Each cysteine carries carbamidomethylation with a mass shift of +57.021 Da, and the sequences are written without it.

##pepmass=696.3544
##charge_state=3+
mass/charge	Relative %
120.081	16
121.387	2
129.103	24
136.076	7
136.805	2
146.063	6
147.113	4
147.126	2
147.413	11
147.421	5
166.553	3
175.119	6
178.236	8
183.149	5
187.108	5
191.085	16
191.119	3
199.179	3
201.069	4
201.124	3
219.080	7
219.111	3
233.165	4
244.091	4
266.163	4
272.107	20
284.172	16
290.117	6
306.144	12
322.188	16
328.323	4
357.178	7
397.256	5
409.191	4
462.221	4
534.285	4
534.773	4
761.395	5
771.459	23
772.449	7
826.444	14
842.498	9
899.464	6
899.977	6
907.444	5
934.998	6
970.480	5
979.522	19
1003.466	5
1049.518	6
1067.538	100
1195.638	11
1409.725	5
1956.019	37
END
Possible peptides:
* MSAFLQDVKPLSDEELHK 0.99
Formula: C92H147N23O30S
Calculated mass: 2086.0405 Da
Precursor mass error: +0.4 ppm
Intensity explained: 61%
Cleavages seen: 10 of 17
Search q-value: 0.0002
Interpreted peaks:
- y1, 147.11
- y2, 284.17
- y3, 397.26
- y8, 970.48
- y9, 1067.54
- y10, 1195.64
- y12, 1409.73
- y15++, 899.46
- y16++, 935.00
- y17, 1956.02
- b2, 219.08
- b3, 290.12
- y1-H2O, 129.10
- y2-H2O, 266.16
- y9-H2O, 1049.52
- b2-H2O, 201.07
- b3-H2O, 272.11
- a2, 191.09
- LS internal, 201.12
- QD internal, 244.09
- SAF internal, 306.14
- LQD internal, 357.18
- imm. F, 120.08

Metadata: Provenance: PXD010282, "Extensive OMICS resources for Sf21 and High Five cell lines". Species listed for the study: Spodoptera frugiperda and Trichoplusia ni. The sample: strain: High Five; material: cells; extract: tryptic peptides, high pH reversed-phase prefractionated; method: MaxQuant Andromeda peak list, HCD FTMS. Digestion protease: trypsin. Fragment m/z values are singly charged equivalents where a charge could be assigned, and as recorded otherwise.